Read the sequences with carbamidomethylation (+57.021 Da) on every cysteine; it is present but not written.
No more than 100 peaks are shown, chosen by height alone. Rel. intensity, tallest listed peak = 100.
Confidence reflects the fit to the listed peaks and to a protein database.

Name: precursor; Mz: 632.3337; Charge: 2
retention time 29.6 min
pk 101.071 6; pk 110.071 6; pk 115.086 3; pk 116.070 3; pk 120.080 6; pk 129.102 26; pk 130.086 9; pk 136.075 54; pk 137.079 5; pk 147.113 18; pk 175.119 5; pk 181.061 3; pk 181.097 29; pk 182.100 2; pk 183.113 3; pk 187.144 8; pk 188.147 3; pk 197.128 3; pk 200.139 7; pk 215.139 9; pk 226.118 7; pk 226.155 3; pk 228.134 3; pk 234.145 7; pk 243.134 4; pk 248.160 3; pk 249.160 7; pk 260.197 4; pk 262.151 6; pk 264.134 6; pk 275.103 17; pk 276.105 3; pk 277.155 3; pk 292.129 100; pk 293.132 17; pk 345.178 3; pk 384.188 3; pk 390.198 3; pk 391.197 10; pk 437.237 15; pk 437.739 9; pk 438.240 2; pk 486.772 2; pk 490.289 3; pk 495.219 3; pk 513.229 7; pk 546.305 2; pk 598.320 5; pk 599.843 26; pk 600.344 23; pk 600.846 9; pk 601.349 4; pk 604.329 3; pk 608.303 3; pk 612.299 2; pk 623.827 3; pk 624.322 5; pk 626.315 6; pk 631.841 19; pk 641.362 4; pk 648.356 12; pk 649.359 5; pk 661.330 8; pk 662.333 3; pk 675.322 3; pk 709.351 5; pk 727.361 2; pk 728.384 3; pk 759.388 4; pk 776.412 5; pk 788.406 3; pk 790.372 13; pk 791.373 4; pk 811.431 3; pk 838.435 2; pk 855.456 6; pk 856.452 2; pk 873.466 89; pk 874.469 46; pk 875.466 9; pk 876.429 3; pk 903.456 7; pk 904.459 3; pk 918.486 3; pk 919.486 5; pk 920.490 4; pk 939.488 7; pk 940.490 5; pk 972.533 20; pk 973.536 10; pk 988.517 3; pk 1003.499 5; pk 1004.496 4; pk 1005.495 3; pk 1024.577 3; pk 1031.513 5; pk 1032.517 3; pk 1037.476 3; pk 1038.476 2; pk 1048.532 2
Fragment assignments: [(147.113, "y1 +K"), (248.160, "y2 +T"), (490.289, "y4 +EL"), (648.356, "y6 +GT"), (776.412, "y7 +Q"), (873.466, "y8 +P"), (437.237, "y8^2"), (972.533, "y9 +V"), (486.772, "y9^2"), (292.129, "b2 +YQ"), (391.197, "b3 +V"), (129.102, "y1-H2O"), (130.086, "y1-NH3"), (759.388, "y7-NH3"), (855.456, "y8-H2O"), (275.103, "b2-NH3"), (264.134, "a2"), (187.144, "int LT-CO"), (197.128, "int VP"), (200.139, "int QV-CO"), (215.139, "int LT"), (226.118, "int PQ"), (228.134, "int QV"), (243.134, "int EL"), (384.188, "int PQGT"), (513.229, "int PQGTE"), (626.315, "int PQGTEL"), (101.071, "immonium Q"), (136.075, "immonium Y"), (137.079, "immonium Y isotope"), (188.147, "int LT-CO isotope"), (276.105, "b2-NH3 isotope"), (293.132, "b2 isotope"), (437.739, "y8^2 isotope"), (438.240, "y8^2 2nd isotope"), (649.359, "y6 isotope"), (874.469, "y8 isotope"), (875.466, "y8 2nd isotope"), (973.536, "y9 isotope")]
Sequence: YQVPQGTELTK
Certainty: high, 99%
Molecular formula: C56H90N14O19
Explained intensity: 64%
Backbone bonds with an ion: 7 of 10
Measured neutral mass: 1262.653 Da
Stretches of unproven order: Y1-Q2, G6-T7, E8-L9

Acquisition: This one is from Prevotella intermedia ATCC 25611 = DSM 20706. Sample conditions: strain: ATCC 25611; medium: brain-heart infusion and tryptic soy broth with hemin, vitamin K and cysteine; time: 24 h growth. Peptides were generated by digestion with trypsin. The instrument was Orbitrap Fusion Lumos.